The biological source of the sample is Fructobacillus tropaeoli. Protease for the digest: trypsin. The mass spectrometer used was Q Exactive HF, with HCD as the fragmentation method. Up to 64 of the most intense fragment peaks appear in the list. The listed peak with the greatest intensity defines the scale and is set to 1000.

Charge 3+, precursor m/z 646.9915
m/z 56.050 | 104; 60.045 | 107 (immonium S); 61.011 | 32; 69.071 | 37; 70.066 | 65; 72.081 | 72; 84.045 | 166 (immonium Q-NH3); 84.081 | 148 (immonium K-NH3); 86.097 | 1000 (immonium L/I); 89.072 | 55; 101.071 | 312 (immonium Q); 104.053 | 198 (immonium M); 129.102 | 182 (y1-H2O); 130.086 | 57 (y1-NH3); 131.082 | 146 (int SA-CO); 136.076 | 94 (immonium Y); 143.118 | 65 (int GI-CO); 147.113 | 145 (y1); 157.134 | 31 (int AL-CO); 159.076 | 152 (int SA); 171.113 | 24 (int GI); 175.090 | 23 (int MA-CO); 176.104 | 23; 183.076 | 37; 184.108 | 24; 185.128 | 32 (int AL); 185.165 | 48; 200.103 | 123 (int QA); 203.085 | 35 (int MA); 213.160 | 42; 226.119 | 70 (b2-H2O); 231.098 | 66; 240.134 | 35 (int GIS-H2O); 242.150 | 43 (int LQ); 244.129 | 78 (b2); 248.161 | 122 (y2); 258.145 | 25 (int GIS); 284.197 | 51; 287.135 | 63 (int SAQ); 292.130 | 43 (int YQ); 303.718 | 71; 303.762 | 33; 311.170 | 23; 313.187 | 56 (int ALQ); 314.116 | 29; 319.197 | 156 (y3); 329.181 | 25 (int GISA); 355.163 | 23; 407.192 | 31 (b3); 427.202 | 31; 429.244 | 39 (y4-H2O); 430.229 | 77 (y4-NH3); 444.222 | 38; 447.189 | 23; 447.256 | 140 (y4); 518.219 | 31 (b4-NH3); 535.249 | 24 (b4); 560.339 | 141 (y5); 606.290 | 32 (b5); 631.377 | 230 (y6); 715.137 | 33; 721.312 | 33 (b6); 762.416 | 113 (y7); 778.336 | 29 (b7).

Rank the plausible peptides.
DKYQADGISAQMALQATK
Reliability: 0.99
Other candidates: nothing close

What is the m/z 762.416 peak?
For m/z 762.416, the assignment is y7: the last 7 residues (MALQATK), charge 1+.

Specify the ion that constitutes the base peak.
Assignment for m/z 86.097: immonium L/I, i.e. the immonium ion of leucine or isoleucine.

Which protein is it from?
Integral membrane protein (FTRO_0031460, A0A3F3H0M9), residues 98 to 115.

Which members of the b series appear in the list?
b2, b3, b4, b5, b6 and b7.